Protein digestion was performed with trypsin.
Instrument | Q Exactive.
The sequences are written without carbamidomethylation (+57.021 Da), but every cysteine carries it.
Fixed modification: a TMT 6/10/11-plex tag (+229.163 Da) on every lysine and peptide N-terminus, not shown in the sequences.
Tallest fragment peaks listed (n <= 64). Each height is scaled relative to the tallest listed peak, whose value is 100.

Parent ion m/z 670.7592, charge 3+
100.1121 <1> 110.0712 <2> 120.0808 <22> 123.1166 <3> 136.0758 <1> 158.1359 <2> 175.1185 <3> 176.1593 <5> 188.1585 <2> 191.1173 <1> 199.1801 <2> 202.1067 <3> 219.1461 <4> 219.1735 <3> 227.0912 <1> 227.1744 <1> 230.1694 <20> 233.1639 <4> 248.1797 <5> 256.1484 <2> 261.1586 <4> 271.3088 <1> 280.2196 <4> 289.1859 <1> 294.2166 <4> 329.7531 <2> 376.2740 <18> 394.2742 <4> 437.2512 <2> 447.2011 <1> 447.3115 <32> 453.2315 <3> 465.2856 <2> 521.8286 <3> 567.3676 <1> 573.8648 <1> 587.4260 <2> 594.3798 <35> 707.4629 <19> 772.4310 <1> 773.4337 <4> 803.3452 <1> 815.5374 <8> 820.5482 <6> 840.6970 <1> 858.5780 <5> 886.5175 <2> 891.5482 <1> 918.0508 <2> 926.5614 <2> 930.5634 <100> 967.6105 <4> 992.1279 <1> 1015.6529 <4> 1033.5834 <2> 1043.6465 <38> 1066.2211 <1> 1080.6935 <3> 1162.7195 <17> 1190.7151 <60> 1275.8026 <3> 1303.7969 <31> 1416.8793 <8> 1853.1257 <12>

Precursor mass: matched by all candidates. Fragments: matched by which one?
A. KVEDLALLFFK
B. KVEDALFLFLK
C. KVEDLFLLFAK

C; KVEDLFLLFAK.

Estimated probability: 0.99
Matched peaks:
930.5634  b4
1190.7151  b6
1043.6465  b5
594.3798  y3
447.3115  y2
1303.7969  b7
120.0808  immonium F
230.1694  cleaved tag
707.4629  y4
376.2740  y1
1162.7195  a6
815.5374  b3
1416.8793  b8
820.5482  y5
261.1586  int LF
233.1639  int LF-CO
1015.6529  a5
967.6105  y6
294.2166  b1 2+
1080.6935  y7
1275.8026  a7
199.1801  int LL-CO
587.4260  b1
227.1744  int LL